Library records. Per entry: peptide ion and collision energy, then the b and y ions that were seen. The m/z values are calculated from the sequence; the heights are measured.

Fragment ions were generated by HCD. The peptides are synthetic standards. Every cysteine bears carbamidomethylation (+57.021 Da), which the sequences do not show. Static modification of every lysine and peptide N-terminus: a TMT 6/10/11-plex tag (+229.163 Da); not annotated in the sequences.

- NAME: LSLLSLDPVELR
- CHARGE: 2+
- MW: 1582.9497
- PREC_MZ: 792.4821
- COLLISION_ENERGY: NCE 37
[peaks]
- 175.119;0.12 <y1>
- 288.203;0.22 <y2>
- 343.254;0.13 <b1>
- 417.246;0.01 <y3>
- 430.286;0.13 <b2>
- 543.370;0.14 <b3>
- 613.367;1.00 <y5>
- 656.454;0.13 <b4>
- 728.394;0.01 <y6>
- 743.486;0.09 <b5>
- 856.570;0.03 <b6>
- 928.510;0.04 <y8>
- 971.597;0.38 <b7>
- 1041.594;0.03 <y9>
- 1154.678;0.02 <y10>
- 1167.719;0.01 <b9>
- 1241.710;0.05 <y11>
- 1296.761;0.02 <b10>

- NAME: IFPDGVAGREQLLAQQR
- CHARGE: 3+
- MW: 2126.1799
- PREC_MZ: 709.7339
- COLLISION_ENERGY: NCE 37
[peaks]
- 175.119;0.24 <y1>
- 303.178;0.03 <y2>
- 343.254;0.33 <b1>
- 431.236;0.05 <y3>
- 490.323;0.23 <b2>
- 502.273;0.10 <y4>
- 571.830;0.06 <b9^2>
- 599.836;0.02 <y10^2>
- 615.357;0.10 <y5>
- 635.355;0.03 <y11^2>
- 636.351;0.02 <b10^2>
- 700.380;0.08 <b11^2>
- 702.402;0.29 <b4>
- 713.400;1.00 <y13^2>
- 728.441;0.07 <y6>
- 756.922;0.11 <b12^2>
- 759.424;0.15 <b5>
- 770.913;0.02 <y14^2>
- 813.464;0.11 <b13^2>
- 819.440;0.21 <y15^2>
- 848.983;0.08 <b14^2>
- 856.500;0.06 <y7>
- 858.492;0.08 <b6>
- 892.974;0.17 <y16^2>
- 913.012;0.06 <b15^2>
- 929.529;0.03 <b7>
- 977.041;0.05 <b16^2>
- 985.543;0.28 <y8>
- 986.551;0.27 <b8>

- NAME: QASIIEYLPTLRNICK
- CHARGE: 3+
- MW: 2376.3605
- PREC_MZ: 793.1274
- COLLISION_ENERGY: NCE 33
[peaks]
- 358.229;1.00 <b1>
- 753.937;1.00 <y10^2>
- 871.509;0.50 <b6>
- 1010.577;0.50 <y15^2>

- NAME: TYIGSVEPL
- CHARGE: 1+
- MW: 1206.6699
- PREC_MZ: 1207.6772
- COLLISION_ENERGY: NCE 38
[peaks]
- 132.102;0.03 <y1>
- 229.155;0.11 <y2>
- 331.218;0.70 <b1>
- 494.281;1.00 <b2>
- 607.365;0.42 <b3>
- 664.387;0.48 <b4>
- 751.419;0.75 <b5>
- 850.487;0.19 <b6>
- 979.530;0.17 <b7>
- 1076.583;0.01 <b8>

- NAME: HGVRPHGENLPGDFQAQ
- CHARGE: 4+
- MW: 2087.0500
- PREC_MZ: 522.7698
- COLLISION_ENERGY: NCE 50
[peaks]
- 147.076;0.55 <y1>
- 184.118;0.03 <b1^2>
- 212.629;0.01 <b2^2>
- 218.114;0.16 <y2>
- 305.182;0.10 <b6^3>
- 324.189;0.04 <b7^3>
- 340.214;0.06 <b4^2>
- 367.229;0.15 <b1>
- 388.740;0.03 <b5^2>
- 405.218;0.07 <b9^3>
- 424.251;0.09 <b2>
- 457.270;0.15 <b6^2>
- 485.780;0.13 <b7^2>
- 523.319;0.11 <b3>
- 550.302;0.39 <b8^2>
- 607.323;1.00 <b9^2>
- 663.865;0.07 <b10^2>
- 679.420;0.06 <b4>
- 712.391;0.01 <b11^2>
- 740.902;0.01 <b12^2>
- 798.416;0.04 <b13^2>
- 970.553;0.02 <b7>
- 1099.596;0.01 <b8>
- 1213.639;0.06 <b9>